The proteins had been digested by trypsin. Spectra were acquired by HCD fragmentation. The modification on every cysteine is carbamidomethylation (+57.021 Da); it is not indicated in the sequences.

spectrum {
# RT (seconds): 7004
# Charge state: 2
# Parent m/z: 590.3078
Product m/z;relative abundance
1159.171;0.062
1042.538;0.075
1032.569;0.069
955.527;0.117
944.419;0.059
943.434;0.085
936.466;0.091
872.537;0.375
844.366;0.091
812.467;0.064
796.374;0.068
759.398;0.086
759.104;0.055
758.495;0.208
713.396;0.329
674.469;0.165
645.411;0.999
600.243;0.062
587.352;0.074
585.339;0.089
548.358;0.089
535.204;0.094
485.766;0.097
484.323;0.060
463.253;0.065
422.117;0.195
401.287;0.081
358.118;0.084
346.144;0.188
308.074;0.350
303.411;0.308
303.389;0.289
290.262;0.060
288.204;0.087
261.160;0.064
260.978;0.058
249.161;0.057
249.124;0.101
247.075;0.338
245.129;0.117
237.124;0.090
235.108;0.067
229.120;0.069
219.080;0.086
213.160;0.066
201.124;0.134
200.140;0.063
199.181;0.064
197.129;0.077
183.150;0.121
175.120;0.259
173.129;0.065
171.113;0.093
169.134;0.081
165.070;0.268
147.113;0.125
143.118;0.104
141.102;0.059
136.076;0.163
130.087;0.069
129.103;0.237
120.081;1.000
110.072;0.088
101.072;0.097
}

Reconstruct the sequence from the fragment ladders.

The neutral mass is 1178.601 Da for the 2+ precursor at m/z 590.3078.

y series, C-terminal end first, starting from the mass of water plus a proton (19.018):
y1 175.120: +156.102 = R
y2 288.204: +113.084 = L/I
y3 401.287: +113.083 = L/I
y4 548.358: +147.071 = F
y5 645.411: +97.053 = P
y6 758.495: +113.084 = L/I
y7 872.537: +114.042 = N
y8 1032.569: +160.032 = C(+57.02)
Going from the last y ion to the whole peptide (MH+): 147.04 = M(+15.99)

Series: b; read from: N-terminus; start: a proton (1.007):
b2 308.074: +307.067 = a gap consistent with C(+57.02) + M(+15.99)
b3 422.117: +114.043 = N
b4 535.204: +113.087 = L/I

Result: M(+15.99)CNLPFLIR, 1178.594 Da (calculated). The mass differences alone cannot distinguish L from I.

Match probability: 99%
Fragment assignments: immonium F 120.081, y1 175.120, y2 288.204, b2 308.074, b3-CH4SO 358.118, y3 401.287, b3 422.117, b4 535.204, y4 548.358, y5 645.411, y6 758.495, y7 872.537, y8 1032.569